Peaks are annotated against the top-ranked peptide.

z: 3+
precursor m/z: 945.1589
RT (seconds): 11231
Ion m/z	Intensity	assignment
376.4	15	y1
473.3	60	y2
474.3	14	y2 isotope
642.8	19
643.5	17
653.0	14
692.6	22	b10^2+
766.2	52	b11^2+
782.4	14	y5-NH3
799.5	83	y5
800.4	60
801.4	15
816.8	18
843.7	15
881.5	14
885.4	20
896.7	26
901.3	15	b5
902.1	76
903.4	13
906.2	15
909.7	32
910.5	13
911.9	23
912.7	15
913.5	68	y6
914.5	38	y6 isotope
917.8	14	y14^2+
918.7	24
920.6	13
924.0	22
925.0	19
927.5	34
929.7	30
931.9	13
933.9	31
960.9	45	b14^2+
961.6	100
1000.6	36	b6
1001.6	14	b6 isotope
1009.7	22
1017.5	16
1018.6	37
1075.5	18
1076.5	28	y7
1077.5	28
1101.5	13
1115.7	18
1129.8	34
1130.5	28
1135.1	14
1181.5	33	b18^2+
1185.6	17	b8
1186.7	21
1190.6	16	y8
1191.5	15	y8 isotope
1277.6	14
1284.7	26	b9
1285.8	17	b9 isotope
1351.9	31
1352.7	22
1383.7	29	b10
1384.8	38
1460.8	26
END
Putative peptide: [+229.1629]-WQDLEVGQVVM[+15.9949]LNYNPDNPK[+229.1629]
Est. probability: 99%
Other contenders: none
Precursor error: +0.9 ppm | Explained intensity: 39% | Cleavages seen: 12 of 19 | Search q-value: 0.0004 | Protein: E3 ubiquitin-protein ligase UHRF1 (UHRF1, Q96T88) | Taxon: Homo sapiens | Measured neutral mass: 2832.455 Da | Residues whose order the peaks leave open: W1-E5, G7-Q8, P16-N18

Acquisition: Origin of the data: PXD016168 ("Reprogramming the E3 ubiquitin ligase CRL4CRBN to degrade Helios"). Taxonomy: Homo sapiens. Recorded for this sample: run type: fraction series; strain: Jurkat; material: cells; health: T-cell acute lymphoblastic leukemia cell line; time: 4 hours; tmt channels: vehicle (DMSO) x3, ALV1 1 µM, ALV2 1 µM; fraction: 3. Cleaved with trypsin. Instrument and fragmentation method: Orbitrap Fusion Lumos, CID. Fragment tolerance: 0.5 m/z.